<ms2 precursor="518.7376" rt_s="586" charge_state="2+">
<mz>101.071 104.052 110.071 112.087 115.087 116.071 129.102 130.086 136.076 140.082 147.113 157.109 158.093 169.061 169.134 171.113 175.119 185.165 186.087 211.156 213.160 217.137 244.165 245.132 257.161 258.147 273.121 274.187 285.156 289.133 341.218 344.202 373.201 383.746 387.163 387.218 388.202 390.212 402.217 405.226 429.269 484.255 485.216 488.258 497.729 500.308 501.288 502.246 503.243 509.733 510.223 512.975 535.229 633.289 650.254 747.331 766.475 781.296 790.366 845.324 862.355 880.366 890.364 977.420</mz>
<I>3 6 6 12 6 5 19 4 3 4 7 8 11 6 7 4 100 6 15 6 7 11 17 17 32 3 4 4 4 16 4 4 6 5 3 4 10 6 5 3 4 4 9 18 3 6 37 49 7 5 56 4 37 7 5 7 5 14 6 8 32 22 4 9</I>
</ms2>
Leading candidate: RVMDMNDR (99%)
Modifications: none; Elemental formula: C39H69N15O14S2; Calculated mass: 1035.4590 Da; Intensity explained: 52%; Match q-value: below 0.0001; Protein: Formate--tetrahydrofolate ligase (fhs, B2UN63); Location: 169-176
Peaks accounted for: 104.052: imm M; 112.087: imm R-NH3; 157.109: y1-H2O; 158.093: y1-NH3; 175.119: y1; 273.121: y2-NH3; 387.163: y3-NH3; 387.218: b3; 485.216: b4-NH3; 502.246: b4; 509.733: parent-H2O²⁺; 510.223: parent-NH3²⁺; 535.229: y4; 633.289: b5; 650.254: y5; 747.331: b6; 781.296: y6; 845.324: b7-NH3; 862.355: b7; 880.366: y7

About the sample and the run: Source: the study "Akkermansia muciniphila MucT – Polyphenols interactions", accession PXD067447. Organism: Akkermansia muciniphila ATCC BAA-835. The sample: strain: MucT (ATCC BAA-835); material: cells; medium: basal medium; treatment: vehicle control; time: 12 h. Peptides were generated by digestion with trypsin. Spectra from Orbitrap Exploris 480, fragmentation method HCD.